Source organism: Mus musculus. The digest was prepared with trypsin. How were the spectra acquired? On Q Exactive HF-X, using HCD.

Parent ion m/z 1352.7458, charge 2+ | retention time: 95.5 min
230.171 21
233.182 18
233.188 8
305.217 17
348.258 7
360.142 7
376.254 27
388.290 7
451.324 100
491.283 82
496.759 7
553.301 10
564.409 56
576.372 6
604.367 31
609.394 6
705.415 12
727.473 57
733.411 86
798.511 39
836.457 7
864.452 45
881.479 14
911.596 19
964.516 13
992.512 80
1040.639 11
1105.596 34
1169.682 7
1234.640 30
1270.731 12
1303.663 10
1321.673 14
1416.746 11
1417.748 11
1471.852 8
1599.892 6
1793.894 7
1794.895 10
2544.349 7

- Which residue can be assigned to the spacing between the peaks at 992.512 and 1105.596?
  gap=113.084; residue=leucine or isoleucine (L/I); residue mass=113.084

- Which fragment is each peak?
  451.324 is y1 +K[TMTpro] | 564.409 is y2 +L | 727.473 is y3 +Y | 798.511 is y4 +A | 911.596 is y5 +L | 1040.639 is y6 +E | 1169.682 is y7 +E | 1270.731 is y8 +T | 1599.892 is y11 +ESL | 376.254 is b1 +[TMTpro]-A | 491.283 is b2 +D | 604.367 is b3 +L | 733.411 is b4 +E | 864.452 is b5 +M | 992.512 is b6 +Q | 1105.596 is b7 +I | 1234.640 is b8 +E | 1321.673 is b9 +S | 1793.894 is b13 | 1303.663 is b9-H2O | 1416.746 is b10-H2O | 348.258 is a1 | 576.372 is a3 | 705.415 is a4 | 836.457 is a5 | 964.516 is a6 | 360.142 is TEE internal | 305.217 is cleaved tag | 1417.748 is b10-H2O M+1 | 1794.895 is b13 M+1

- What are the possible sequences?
  [TMTpro]-ADLEMQIESLTEELAYLK[TMTpro]
How sure: 0.99

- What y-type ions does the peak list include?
  y1, y2, y3, y4, y5, y6, y7, y8 and y11.

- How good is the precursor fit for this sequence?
  By calculation the m/z is 1352.7342, which means an error of +8.6 ppm.